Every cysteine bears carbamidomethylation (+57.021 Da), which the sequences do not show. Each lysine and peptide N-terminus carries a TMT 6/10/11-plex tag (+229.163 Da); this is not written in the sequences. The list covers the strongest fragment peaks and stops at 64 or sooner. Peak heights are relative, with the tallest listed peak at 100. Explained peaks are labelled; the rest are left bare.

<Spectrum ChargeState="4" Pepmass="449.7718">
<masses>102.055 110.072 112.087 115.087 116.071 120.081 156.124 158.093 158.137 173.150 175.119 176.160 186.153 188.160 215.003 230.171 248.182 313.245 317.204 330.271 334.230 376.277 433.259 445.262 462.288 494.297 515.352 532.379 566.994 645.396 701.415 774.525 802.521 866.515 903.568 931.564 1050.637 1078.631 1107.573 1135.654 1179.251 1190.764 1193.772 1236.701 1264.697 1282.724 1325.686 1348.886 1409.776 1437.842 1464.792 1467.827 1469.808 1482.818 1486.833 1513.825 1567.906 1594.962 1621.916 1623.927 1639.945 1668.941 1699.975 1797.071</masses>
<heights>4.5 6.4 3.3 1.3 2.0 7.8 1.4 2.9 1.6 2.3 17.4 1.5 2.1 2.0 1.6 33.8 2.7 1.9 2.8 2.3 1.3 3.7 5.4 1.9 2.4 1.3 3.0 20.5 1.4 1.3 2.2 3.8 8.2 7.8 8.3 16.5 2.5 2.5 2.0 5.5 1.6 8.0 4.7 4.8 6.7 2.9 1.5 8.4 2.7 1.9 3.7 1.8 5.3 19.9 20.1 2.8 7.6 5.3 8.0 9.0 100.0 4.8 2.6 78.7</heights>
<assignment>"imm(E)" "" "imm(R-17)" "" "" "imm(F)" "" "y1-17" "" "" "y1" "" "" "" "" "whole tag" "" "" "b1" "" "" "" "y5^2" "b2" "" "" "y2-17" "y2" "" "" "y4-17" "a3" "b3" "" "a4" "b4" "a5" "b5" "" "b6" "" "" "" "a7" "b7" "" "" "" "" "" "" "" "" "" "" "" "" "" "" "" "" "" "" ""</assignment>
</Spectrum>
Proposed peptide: SQKEFGEKR
Probability: 0.99
Theoretical neutral mass: 1795.0561 Da
Precursor mass error: +1.1 ppm
Matched intensity: 32%
Cleavages seen: 8 of 8
Protein match: Zinc finger protein with KRAB and SCAN domains 1 (ZKSCAN1, P17029)
Position in protein: 297-305
Organism: Homo sapiens
Observed mass: 1795.058 Da

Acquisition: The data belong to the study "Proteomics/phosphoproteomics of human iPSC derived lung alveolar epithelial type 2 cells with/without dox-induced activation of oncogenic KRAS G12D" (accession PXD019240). The biological material was derived from Homo sapiens. Peptides were produced with trypsin as the protease. The mass spectrometer was Q Exactive HF-X. Peaks come from MaxQuant's processed lists, in which most multiply charged fragments are given as 1+.